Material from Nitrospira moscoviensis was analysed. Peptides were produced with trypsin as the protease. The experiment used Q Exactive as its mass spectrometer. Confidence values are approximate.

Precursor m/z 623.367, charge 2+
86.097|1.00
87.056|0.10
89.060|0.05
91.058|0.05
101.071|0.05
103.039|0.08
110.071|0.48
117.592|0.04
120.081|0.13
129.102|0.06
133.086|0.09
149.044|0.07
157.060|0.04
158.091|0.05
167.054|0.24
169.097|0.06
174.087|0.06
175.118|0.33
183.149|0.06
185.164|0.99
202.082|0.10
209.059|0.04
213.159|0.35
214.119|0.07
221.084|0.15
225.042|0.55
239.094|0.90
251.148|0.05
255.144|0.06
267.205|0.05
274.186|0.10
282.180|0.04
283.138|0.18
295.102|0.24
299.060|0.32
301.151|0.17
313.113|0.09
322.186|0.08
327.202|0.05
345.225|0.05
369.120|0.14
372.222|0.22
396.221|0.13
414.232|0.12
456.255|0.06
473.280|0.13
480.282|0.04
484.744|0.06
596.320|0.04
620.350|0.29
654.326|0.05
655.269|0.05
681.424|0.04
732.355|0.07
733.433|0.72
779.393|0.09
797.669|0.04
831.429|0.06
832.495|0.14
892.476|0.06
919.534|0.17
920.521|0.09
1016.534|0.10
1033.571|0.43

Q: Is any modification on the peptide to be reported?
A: None to report.

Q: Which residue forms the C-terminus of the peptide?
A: Residue: arginine (R).

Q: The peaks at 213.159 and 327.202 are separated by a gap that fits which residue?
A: A residue mass of 114.043, that of asparagine (N), matches the observed gap of 114.043.

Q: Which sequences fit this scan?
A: LVNSVLFQAVR
Conf.: almost certain

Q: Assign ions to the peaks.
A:
  175.118 y1+
  274.186 y2+
  345.225 y3+
  473.280 y4+
  620.350 y5+
  733.433 y6+
  832.495 y7+
  919.534 y8+
  1033.571 y9+
  213.159 b2+
  327.202 b3+
  414.232 b4+
  158.091 y1-NH3+
  456.255 y4-NH3+
  1016.534 y9-NH3+
  396.221 b4-H2O+
  185.164 a2+
  174.087 int NS-CO
  202.082 int NS
  214.119 int VN
  283.138 int VNS-H2O
  301.151 int VNS
  86.097 imm L/I
  87.056 imm N
  101.071 imm Q
  120.081 imm F

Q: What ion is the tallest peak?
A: The m/z 86.097 peak is imm L/I, meaning the immonium ion of leucine or isoleucine.

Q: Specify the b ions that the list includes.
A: b2, b3 and b4.

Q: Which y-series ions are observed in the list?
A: y1, y2, y3, y4, y5, y6, y7, y8 and y9.

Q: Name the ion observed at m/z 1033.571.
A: m/z 1033.571 is due to y9+, that is, the last 9 residues (NSVLFQAVR), charge 1+.